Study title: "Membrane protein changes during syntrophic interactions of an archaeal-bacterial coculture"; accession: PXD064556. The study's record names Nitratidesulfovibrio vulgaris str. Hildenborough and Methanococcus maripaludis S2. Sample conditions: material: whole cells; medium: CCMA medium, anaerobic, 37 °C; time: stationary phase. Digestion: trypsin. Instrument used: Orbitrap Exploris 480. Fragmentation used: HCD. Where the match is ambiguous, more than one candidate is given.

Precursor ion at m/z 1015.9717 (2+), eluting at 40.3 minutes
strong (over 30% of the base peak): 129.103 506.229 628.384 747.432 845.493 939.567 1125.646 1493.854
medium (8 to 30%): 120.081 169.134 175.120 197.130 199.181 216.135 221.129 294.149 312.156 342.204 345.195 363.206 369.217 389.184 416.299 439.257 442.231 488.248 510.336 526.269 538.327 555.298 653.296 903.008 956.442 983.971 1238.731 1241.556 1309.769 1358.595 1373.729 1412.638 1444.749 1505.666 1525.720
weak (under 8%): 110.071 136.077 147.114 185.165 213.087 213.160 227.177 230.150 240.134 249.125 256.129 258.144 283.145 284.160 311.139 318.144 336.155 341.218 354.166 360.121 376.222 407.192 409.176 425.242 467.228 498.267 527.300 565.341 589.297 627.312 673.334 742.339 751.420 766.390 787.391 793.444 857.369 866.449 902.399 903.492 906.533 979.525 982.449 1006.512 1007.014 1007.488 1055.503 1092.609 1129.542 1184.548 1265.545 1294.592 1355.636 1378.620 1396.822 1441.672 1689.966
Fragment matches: 147.11 y1+, 294.15 y2+, 409.18 y3+, 506.23 y4+, 653.30 y5+, 766.39 y6+, 982.45 y8+, 1129.54 y9+, 1358.60 y11+, 1505.67 y12+, 216.14 b2+, 363.21 b3+, 526.27 b4+, 673.33 b5+, 787.39 b6+, 902.40 b7+, 1265.55 b10+, 1378.62 b11+, 1525.72 b12+, 129.10 y1-H2O+, 230.15 y2-CH4SO+, 442.23 y4-CH4SO+, 589.30 y5-CH4SO+, 1294.59 y11-CH4SO+, 1441.67 y12-CH4SO+, 345.20 b3-H2O+, 983.97 p-CH4SO++, 360.12 internal PDM[Oxidation], 120.08 Imm-F, 136.08 Imm-Y
Shortlist:
  SKFYFNDFTDLFPDM[Oxidation]K (99%)
Molecular formula: C96H131N19O28S | Calculated monoisotopic mass: 2029.9132 Da | Error: +7.7 ppm | Cleavages seen: 13 of 15 | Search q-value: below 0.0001 | Taxon: Nitratidesulfovibrio vulgaris | Neutral mass: 2029.929 Da
Probably mixed in: ILDPVPSALWPTIPDKLR/2 at m/z 1016.09, with 175.12 y1+, 227.18 b2+, 342.20 b3+, 416.30 y3+, 439.26 b4+, 538.33 b5+, 628.38 y5+, 793.44 b8+, 906.53 b9+, 939.57 y8+, 1092.61 b10+, 1125.65 y9+, 1238.73 y10+, 1309.77 y11+, 1493.85 y13+, 1689.97 y15+